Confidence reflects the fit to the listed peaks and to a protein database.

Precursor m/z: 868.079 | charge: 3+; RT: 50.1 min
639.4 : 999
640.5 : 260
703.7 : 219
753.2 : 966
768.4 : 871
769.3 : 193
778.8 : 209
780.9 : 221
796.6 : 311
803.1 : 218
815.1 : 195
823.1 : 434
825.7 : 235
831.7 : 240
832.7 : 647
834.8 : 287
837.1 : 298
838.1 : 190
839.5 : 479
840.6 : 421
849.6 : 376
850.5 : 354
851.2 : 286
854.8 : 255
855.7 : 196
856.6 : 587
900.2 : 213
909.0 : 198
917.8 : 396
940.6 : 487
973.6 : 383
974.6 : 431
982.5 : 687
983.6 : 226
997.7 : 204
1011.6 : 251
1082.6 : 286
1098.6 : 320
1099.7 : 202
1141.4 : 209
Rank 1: ETAAAH[Carbamidomethyl]QASSSPPIDAATAEPYGFR (less likely); E[Carbamidomethyl]TAAAHQASSSPPIDAATAEPYGFR (less likely); ETAAAHQASSSPPID[Carbamidomethyl]AATAEPYGFR (less likely)
Positional isomers that this scan does not fully resolve.
Measured neutral mass: 2601.215 Da
Identified fragments under the best match:
m/z 639.4: y5
m/z 640.5: y5 iso1
m/z 753.2: y14²⁺
m/z 768.4: y6
m/z 769.3: y6 iso1
m/z 796.6: y15²⁺ or b16²⁺
m/z 839.5: y7
m/z 909.0: b19-H2O²⁺
m/z 917.8: b19²⁺
m/z 940.6: y8
m/z 982.5: b20²⁺
m/z 1011.6: y9
m/z 1082.6: y10
m/z 1098.6: b11
m/z 1099.7: b11 iso1
m/z 1141.4: b23²⁺

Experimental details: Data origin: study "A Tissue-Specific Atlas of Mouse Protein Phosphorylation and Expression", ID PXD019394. The sample originates from Mus musculus. Sample conditions: run type: fraction series; material: brain; extract: whole proteome, in-gel tryptic digest; fraction: 1. Protease used: trypsin. Data were collected with CID fragmentation on LTQ Orbitrap. Fragment tolerance: 0.5 m/z.